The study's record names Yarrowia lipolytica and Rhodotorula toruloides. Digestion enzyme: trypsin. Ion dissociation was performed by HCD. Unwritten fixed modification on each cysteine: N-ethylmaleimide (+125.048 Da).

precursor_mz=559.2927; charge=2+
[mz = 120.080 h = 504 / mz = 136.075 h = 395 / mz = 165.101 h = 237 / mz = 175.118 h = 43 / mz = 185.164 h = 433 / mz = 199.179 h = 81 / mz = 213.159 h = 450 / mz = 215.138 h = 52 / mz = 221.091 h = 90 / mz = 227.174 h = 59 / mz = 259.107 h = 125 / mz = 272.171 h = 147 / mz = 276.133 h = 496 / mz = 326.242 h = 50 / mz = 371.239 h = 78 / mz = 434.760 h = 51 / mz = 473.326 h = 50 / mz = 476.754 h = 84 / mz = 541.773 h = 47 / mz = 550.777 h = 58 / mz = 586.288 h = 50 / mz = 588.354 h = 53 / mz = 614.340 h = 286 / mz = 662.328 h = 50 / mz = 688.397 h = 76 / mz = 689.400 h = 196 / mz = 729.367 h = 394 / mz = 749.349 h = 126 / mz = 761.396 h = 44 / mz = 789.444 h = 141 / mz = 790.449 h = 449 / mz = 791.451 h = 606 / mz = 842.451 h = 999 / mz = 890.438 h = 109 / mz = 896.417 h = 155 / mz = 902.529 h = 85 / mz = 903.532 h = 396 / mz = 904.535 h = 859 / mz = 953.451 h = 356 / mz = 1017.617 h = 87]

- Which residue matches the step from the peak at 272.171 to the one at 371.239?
  The gap is 99.068, which matches valine (V), residue mass 99.068.

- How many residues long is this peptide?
  The peptide has 9 residues.

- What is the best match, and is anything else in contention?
  FQLDGWVPR 0.99

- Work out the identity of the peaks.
  120.08: imm(F), 175.12: y1, 259.11: b2-NH3, 272.17: y2, 276.13: b2, 371.24: y3, 476.75: y8-H2O(2+), 550.78: precursor-NH3(2+), 614.34: y5, 729.37: y6, 842.45: y7
Probably co-isolated: VLITTDLLAR/2 at m/z 557.84, with 213.16: b2, 326.24: b3, 688.40: y6, 789.44: y7, 902.53: y8